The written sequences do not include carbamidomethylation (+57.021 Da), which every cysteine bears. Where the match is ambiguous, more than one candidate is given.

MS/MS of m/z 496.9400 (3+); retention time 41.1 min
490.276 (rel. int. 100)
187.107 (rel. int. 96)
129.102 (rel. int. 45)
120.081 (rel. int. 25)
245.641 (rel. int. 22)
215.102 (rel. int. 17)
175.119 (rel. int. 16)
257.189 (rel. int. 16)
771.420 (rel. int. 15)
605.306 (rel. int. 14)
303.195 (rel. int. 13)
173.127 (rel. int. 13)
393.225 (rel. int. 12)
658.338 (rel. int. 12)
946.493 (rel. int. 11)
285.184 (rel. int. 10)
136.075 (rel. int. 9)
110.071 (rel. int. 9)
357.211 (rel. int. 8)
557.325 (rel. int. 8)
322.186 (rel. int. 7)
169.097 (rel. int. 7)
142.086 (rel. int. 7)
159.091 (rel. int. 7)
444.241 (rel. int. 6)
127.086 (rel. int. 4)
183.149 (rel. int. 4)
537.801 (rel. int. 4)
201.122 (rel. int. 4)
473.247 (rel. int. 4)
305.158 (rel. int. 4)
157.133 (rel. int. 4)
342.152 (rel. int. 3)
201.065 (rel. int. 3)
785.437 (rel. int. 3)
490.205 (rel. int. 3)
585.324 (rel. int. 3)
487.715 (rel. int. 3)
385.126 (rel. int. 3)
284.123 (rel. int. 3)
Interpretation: DVSLKDIIDPAFR
Confidence: very high, 99%
Other candidates: none found
PTMs: none; Monoisotopic mass: 1487.7984 Da; Explained intensity: 72%; Bond coverage: 10 of 12; Protein: Di-N-acetylchitobiase (CTBS, Q01459); Taxon: Homo sapiens; Precursor neutral mass: 1487.798 Da; Order not fixed by the main ion series: D1-V2, S3-L4
Matched peaks: 490.276 is y4; 187.107 is a2; 120.081 is immonium F; 245.641 is y4²⁺; 215.102 is b2; 175.119 is y1; 771.420 is b7; 605.306 is y5; 173.127 is int. SL-CO; 393.225 is y3; 658.338 is b6; 946.493 is y8; 357.211 is int. LKD; 322.186 is y2; 169.097 is int. PA; 444.241 is int. SLKD; 537.801 is y9²⁺; 201.122 is int. SL; 473.247 is y4-NH3; 305.158 is y2-NH3; 284.123 is b3-H2O

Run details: Organism(s): Homo sapiens. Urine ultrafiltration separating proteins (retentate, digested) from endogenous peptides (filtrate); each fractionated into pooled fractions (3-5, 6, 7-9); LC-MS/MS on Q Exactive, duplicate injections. Sample details: material: urine; clinical group: healthy; extract: protein fraction (ultrafiltration retentate, digested); fraction: fraction 6; method: LC-MS/MS, Q Exactive. Ion dissociation was performed by HCD.